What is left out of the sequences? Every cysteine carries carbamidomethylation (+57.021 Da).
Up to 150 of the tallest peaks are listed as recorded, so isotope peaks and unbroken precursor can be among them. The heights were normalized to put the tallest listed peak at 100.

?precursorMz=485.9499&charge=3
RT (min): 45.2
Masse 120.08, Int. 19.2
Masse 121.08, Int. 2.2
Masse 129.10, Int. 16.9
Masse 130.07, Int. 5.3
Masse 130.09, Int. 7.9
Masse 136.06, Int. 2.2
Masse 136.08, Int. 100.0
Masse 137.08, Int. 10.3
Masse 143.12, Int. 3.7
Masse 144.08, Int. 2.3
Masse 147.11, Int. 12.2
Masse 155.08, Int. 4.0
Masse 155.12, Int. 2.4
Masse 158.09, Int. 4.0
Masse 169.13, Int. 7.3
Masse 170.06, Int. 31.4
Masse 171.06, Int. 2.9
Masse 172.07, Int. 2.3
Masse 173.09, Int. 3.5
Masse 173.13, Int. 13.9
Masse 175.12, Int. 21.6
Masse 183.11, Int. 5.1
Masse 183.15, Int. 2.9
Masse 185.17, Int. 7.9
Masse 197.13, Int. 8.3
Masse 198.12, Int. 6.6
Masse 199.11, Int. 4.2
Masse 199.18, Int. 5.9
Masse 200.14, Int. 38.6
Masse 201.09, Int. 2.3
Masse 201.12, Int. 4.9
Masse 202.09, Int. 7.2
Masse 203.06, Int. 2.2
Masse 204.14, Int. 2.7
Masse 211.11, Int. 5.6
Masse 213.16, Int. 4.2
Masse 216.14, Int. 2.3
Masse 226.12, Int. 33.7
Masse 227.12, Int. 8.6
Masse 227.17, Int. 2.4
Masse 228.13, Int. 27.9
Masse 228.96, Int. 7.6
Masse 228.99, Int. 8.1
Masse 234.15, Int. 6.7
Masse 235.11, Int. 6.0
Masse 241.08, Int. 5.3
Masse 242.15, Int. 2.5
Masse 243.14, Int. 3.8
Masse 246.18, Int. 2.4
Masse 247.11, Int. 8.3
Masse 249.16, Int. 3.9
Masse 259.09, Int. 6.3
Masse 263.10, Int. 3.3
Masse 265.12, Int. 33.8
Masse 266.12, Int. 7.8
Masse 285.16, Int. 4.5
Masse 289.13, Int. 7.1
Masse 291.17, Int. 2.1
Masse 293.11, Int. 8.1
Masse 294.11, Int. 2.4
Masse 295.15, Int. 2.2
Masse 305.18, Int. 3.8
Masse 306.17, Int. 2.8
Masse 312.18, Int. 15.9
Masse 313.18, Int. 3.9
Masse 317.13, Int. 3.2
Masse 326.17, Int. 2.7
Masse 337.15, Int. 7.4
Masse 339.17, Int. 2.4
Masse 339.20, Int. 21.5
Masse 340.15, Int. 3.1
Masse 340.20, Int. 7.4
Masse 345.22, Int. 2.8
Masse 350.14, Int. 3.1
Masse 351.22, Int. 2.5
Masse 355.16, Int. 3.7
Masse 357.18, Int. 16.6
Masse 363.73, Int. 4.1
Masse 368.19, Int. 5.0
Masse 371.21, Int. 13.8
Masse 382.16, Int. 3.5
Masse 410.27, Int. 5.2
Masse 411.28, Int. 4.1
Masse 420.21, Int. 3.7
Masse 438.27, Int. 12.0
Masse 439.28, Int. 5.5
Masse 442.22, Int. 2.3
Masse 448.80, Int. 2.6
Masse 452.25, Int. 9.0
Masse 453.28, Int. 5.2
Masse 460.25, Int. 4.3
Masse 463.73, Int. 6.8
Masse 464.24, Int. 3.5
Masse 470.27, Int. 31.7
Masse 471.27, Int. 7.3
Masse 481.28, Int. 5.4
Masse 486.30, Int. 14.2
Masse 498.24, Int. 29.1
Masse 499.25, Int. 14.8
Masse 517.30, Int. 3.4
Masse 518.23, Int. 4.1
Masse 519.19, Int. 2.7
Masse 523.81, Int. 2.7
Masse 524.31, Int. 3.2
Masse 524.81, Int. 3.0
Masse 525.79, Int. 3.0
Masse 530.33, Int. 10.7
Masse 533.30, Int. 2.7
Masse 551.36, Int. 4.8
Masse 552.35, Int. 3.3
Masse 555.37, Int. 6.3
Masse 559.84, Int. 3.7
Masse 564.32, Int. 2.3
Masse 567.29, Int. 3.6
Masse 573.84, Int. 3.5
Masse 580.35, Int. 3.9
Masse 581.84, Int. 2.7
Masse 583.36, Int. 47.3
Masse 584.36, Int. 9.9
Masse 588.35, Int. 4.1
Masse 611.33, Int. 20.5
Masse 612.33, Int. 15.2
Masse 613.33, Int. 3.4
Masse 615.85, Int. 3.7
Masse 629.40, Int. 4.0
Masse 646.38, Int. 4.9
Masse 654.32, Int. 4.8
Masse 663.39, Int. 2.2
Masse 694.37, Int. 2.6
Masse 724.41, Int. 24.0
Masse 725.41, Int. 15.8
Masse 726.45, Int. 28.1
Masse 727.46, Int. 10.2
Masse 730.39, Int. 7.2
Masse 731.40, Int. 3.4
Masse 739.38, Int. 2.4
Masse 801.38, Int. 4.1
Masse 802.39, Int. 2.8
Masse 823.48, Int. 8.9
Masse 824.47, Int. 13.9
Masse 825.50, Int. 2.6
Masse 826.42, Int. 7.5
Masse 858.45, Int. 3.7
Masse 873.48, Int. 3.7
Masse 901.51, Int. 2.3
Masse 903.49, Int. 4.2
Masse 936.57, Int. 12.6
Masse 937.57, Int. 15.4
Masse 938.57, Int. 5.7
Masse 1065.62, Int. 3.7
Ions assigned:
- 147.11: y1 +K
- 246.18: y2 +V
- 530.33: y5 +GNL
- 629.40: y6 +V
- 726.45: y7 +P
- 363.73: y7²⁺
- 873.48: y8 +M(+15.99)
- 371.21: b3 +RVD
- 470.27: b4 +V
- 583.36: b5 +L
- 730.39: b6 +M(+15.99)
- 129.10: y1-H2O
- 130.09: y1-NH3
- 120.08: b2-NH3²⁺
- 646.38: b12-H2O²⁺
- 471.27: b4 13C
- 584.36: b5 13C
- 731.40: b6 13C
Ranked matches: {"RVDVLM(+15.99)PVGNLVK": "near certain, 99%"}
Mods: oxidation on M6 | Theoretical neutral mass: 1454.8279 Da | Error: -0.0 ppm | Share of listed intensity explained: 19% | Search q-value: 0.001 | Neutral mass: 1454.828 Da | Residues the ladder does not order: R1-D3, G9-L11
Likely also present: YEPQLVILGEHR [z=3] - y1 175.12, b2 293.11, y2 312.18, y4 498.24, b4 518.23, y5 611.33, y6 724.41, y7 823.48, y8 936.57

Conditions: Experimental condition: organism: Metallosphaera javensis; material: whole cells; treatment: none (host monoculture). Digestion enzyme: trypsin. The mass spectrometer used was Orbitrap Exploris 480, with HCD as the fragmentation method.